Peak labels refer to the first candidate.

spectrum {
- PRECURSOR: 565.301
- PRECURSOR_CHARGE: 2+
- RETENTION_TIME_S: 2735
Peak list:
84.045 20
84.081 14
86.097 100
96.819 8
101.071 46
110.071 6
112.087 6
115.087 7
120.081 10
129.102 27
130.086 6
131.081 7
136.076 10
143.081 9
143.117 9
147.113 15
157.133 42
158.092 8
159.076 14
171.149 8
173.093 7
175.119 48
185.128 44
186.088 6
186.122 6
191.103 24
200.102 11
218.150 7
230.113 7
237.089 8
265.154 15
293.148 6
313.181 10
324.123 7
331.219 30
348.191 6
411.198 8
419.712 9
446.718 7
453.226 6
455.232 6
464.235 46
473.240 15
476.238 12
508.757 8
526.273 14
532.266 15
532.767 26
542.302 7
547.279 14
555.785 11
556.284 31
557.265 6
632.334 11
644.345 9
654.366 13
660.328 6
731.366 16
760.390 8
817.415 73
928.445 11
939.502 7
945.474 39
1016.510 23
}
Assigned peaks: {"y2": 191.103, "y5": 476.238, "y6": 632.334, "y7": 760.390, "y8": 817.415, "y9": 945.474, "y9++": 473.240, "y10": 1016.510, "y10++": 508.757, "b2": 185.128, "b6": 654.366, "b9": 939.502, "y2-H2O": 173.093, "y9-NH3": 928.445, "y9-H2O++": 464.235, "a2": 157.133, "int QG-CO": 158.092, "int QG": 186.088, "int AQ": 200.102, "immonium Q-NH3": 84.045, "immonium L/I": 86.097, "immonium Q": 101.071, "immonium R-NH3": 112.087}
Top candidate: IAQGQRPSTTA
Certainty: very high
Alternatives: n/a
Mods: none
Molecular formula: C46H80N16O17
Monoisotopic mass: 1128.5887 Da
Explained intensity: 54%
Bond coverage: 7 of 10
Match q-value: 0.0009
Precursor neutral mass: 1128.587 Da
Termini: one end was not made by the enzyme
Order not fixed by the main ion series: P7-T9, T10-A11

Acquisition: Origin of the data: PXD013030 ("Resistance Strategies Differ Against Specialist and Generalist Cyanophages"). The sample: organism: Synechococcus; treatment: cyanophage infection. Proteins were proteolysed with trypsin. Acquired on Q Exactive with HCD.